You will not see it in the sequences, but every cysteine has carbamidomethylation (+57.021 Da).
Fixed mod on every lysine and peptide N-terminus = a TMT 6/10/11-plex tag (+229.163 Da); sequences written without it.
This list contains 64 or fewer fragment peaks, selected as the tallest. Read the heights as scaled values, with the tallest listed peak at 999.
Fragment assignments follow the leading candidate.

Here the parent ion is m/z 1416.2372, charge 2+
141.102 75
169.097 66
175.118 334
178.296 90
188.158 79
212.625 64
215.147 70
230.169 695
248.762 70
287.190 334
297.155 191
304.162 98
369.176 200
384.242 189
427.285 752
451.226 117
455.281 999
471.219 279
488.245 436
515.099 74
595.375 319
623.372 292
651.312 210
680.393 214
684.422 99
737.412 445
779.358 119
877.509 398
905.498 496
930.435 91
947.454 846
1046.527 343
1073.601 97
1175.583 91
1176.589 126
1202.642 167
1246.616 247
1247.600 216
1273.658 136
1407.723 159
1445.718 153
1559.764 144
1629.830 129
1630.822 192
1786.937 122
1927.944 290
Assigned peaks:
m/z 175.118: y1
m/z 304.162: y2
m/z 488.245: y4
m/z 651.312: y5
m/z 779.358: y6
m/z 947.454: y8
m/z 1046.527: y9
m/z 1175.583: y10
m/z 1246.616: y11
m/z 1445.718: y13
m/z 1629.830: y15
m/z 287.190: b1
m/z 384.242: b2
m/z 455.281: b3
m/z 623.372: b5
m/z 680.393: b6
m/z 737.412: b7
m/z 905.498: b9
m/z 1073.601: b11
m/z 1202.642: b12
m/z 1273.658: b13
m/z 471.219: y4-NH3
m/z 930.435: y8-NH3
m/z 427.285: a3
m/z 595.375: a5
m/z 877.509: a9
m/z 1407.723: parent-NH3^2+
m/z 141.102: PA-CO internal
m/z 169.097: PA internal
m/z 297.155: PAQ internal
m/z 369.176: APAE internal
m/z 230.169: whole tag
m/z 1176.589: y10 isotope
m/z 1630.822: y15 isotope
Top hit: GPAPAGGPAPAEALAQAEVPAQYPSER
How sure: high
Precursor error: +5.1 ppm | Backbone bonds with an ion: 20 of 26 | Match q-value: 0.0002 | From protein: Nischarin (Nisch, Q80TM9) | Protein's organism: Mus musculus | Precursor neutral mass: 2830.460 Da | Order not shown by the fragments: P4-A5, P8-A9, P10-A11, A15-Q16, P20-A21, P24-S25

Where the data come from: The study covers Homo sapiens and Mus musculus. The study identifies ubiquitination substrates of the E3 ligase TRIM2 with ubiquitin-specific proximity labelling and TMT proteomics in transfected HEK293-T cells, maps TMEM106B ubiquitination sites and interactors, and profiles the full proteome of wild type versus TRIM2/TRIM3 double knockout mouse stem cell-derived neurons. Conditions of this sample: method: TMT isobaric labelling, high pH reversed-phase fractionation, nanoLC-MS/MS DDA; fraction: fraction 7. The protease here was trypsin. Fragmentation mode: HCD.